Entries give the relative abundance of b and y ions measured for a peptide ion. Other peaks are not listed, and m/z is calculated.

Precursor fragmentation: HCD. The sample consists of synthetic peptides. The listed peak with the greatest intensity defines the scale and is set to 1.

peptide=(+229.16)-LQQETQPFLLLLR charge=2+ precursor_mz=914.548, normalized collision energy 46
175.119:1.00 (y1)
288.203:0.16 (y2)
343.254:0.91 (b1)
401.287:0.12 (y3)
471.313:0.99 (b2)
514.371:0.11 (y4)
599.371:0.47 (b3)
627.455:0.07 (y5)
728.414:0.50 (b4)
774.524:0.03 (y6)
829.462:0.27 (b5)
871.576:0.16 (y7)
957.520:0.44 (b6)
999.635:0.04 (y8)
1054.573:0.02 (b7)
1100.683:0.07 (y9)
1201.641:0.05 (b8)
1229.725:0.03 (y10)
1314.725:0.01 (b9)
1357.784:0.02 (y11)
1485.842:0.02 (y12)
1653.978:0.01 (b12)

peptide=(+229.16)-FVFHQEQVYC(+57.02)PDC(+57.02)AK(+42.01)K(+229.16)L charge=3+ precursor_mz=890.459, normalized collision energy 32
377.239:0.03 (b1)
380.721:0.06 (b4++)
444.750:0.20 (b5++)
445.770:0.03 (y5++)
476.307:0.05 (b2)
489.360:0.15 (y2)
509.271:0.36 (b6++)
551.810:0.17 (y7++)
573.301:1.00 (b7++)
622.835:0.61 (b8++)
631.825:0.08 (y8++)
659.465:0.11 (y3)
704.367:0.18 (b9++)
730.502:0.09 (y4)
760.434:0.18 (b4)
784.382:0.09 (b10++)
888.493:0.05 (b5)
890.533:0.82 (y5)
1005.560:0.06 (y6)
1017.536:0.05 (b6)
1102.613:0.45 (y7)
1145.594:0.05 (b7)
1244.662:0.06 (b8)
1262.643:0.14 (y8)
1407.726:0.04 (b9)
1425.707:0.11 (y9)
1524.775:0.02 (y10)
1567.756:0.01 (b10)

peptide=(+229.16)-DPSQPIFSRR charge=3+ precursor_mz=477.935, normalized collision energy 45
175.119:0.55 (y1)
283.164:0.02 (y4++)
331.220:0.01 (y2)
339.706:0.01 (y5++)
345.197:1.00 (b1)
388.232:0.06 (y6++)
418.252:0.03 (y3)
442.250:0.21 (b2)
495.778:0.01 (y8++)
529.282:0.32 (b3)
544.304:0.05 (y9++)
565.320:0.06 (y4)
629.343:0.14 (b9++)
657.341:0.18 (b4)
678.405:0.02 (y5)
775.457:0.05 (y6)

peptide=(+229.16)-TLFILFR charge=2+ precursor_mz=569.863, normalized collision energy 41
175.119:0.77 (y1)
322.187:0.10 (y2)
331.218:0.21 (b1)
435.271:0.08 (y3)
444.302:0.40 (b2)
548.355:0.09 (y4)
591.370:1.00 (b3)
695.424:0.10 (y5)
704.454:0.59 (b4)
808.508:0.12 (y6)
817.539:0.17 (b5)

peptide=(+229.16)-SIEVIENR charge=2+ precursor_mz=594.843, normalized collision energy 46
175.119:0.40 (y1)
289.162:0.41 (y2)
317.202:0.30 (b1)
418.204:0.05 (y3)
430.286:0.20 (b2)
559.329:1.00 (b3)
658.397:0.39 (b4)
759.400:0.04 (y6)
771.481:0.06 (b5)
872.484:0.03 (y7)
900.524:0.02 (b6)

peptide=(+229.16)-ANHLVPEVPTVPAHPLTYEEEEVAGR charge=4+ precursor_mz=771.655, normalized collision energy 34
175.119:0.05 (y1)
232.140:0.02 (y2)
276.658:0.72 (b3++)
301.207:0.02 (b1)
303.178:0.05 (y3)
333.200:0.94 (b4++)
382.734:0.42 (b5++)
402.246:0.07 (y4)
415.250:0.14 (b2)
431.261:0.01 (b6++)
495.782:0.13 (b7++)
531.289:0.06 (y5)
545.316:0.04 (b8++)
552.309:1.00 (b3)
660.331:0.07 (y6)
665.393:0.56 (b4)
665.665:0.06 (y18+++)
696.836:0.08 (y12++)
764.462:0.93 (b5)
774.053:0.06 (y21+++)
789.374:0.07 (y7)
849.410:0.38 (y15++)
898.944:0.06 (y16++)
918.416:0.05 (y8)
928.471:0.05 (y25+++)
949.468:0.04 (y17++)
990.557:0.04 (b7)
997.995:0.64 (y18++)
1047.529:0.08 (y19++)
1081.480:0.07 (y9)
1089.625:0.05 (b8)
1112.050:0.02 (y20++)
1160.576:0.22 (y21++)
1182.527:0.11 (y10)
1295.611:0.06 (y11)
1392.664:0.48 (y12)
1529.723:0.04 (y13)
1697.813:0.13 (y15)

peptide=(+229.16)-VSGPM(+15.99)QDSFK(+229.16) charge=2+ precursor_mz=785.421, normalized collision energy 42
329.239:1.00 (b1)
376.276:0.81 (y1)
416.271:0.63 (b2)
473.292:0.46 (b3)
523.344:0.36 (y2)
570.345:0.08 (b4)
610.376:0.95 (y3)
725.403:0.23 (y4)
853.462:0.13 (y5)
1047.498:0.01 (b8)

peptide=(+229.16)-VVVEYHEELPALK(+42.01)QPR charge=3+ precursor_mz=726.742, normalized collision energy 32
175.119:0.02 (y1)
272.172:0.09 (y2)
329.239:0.08 (b1)
400.230:0.05 (y3)
426.259:0.11 (y7++)
428.307:0.12 (b2)
478.774:0.36 (b6++)
527.375:0.12 (b3)
543.295:0.46 (b7++)
570.336:0.07 (y4)
607.816:0.77 (b8++)
656.418:0.55 (b4)
664.358:0.15 (b9++)
680.373:0.02 (y11++)
683.420:0.07 (y5)
754.457:0.08 (y6)
819.481:0.49 (b5)
851.510:1.00 (y7)
956.540:0.03 (b6)
964.594:0.13 (y8)
1093.636:0.12 (y9)
1222.679:0.08 (y10)

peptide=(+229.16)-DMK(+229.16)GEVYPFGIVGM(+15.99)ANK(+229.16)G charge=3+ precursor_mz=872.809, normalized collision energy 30
345.197:0.06 (b1)
417.251:0.02 (b3++)
433.297:0.09 (y2)
445.762:0.02 (b4++)
461.255:0.04 (y7++)
510.283:0.38 (b5++)
547.340:0.17 (y3)
559.818:0.41 (b6++)
618.377:0.21 (y4)
619.842:0.03 (y10++)
641.349:1.00 (b7++)
668.368:0.14 (y11++)
689.876:0.14 (b8++)
749.900:0.14 (y12++)
763.410:0.23 (b9++)
765.413:0.06 (y5)
791.921:0.59 (b10++)
822.434:0.34 (y6)
833.496:0.02 (b3)
848.463:0.41 (b11++)
897.997:0.23 (b12++)
921.503:0.16 (y7)
926.508:0.08 (b13++)
1000.025:0.02 (b14++)
1019.560:0.07 (b5)
1034.587:0.03 (y8)
1035.544:0.02 (b15++)
1091.608:0.06 (y9)
1118.628:0.10 (b6)
1238.677:0.02 (y10)
1281.691:0.17 (b7)
1335.729:0.07 (y11)
1498.793:0.02 (y12)
1525.812:0.02 (b9)
1582.834:0.02 (b10)
1695.918:0.01 (b11)

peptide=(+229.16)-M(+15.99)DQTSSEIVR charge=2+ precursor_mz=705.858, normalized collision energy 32
175.119:1.00 (y1)
274.187:0.09 (y2)
377.206:0.19 (b1)
387.271:0.49 (y3)
492.233:0.41 (b2)
516.314:0.05 (y4)
603.346:0.14 (y5)
620.291:0.07 (b3)
690.378:0.23 (y6)
721.339:0.09 (b4)
791.426:0.18 (y7)
808.371:0.08 (b5)
895.403:0.06 (b6)
919.484:0.85 (y8)
1024.445:0.42 (b7)
1034.511:0.39 (y9)
1137.530:0.21 (b8)
1236.598:0.16 (b9)

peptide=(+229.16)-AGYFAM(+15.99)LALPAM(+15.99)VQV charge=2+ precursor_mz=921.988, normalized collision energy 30
246.145:0.13 (y2)
301.207:0.04 (b1)
345.213:0.05 (y3)
492.249:0.05 (y4)
521.292:0.06 (b3)
660.339:0.45 (y6)
668.361:0.08 (b4)
739.398:0.14 (b5)
773.423:0.08 (y7)
886.433:0.23 (b6)
999.517:0.23 (b7)
1070.554:0.71 (b8)
1183.638:1.00 (b9)
1351.728:0.06 (b11)
1498.764:0.05 (b12)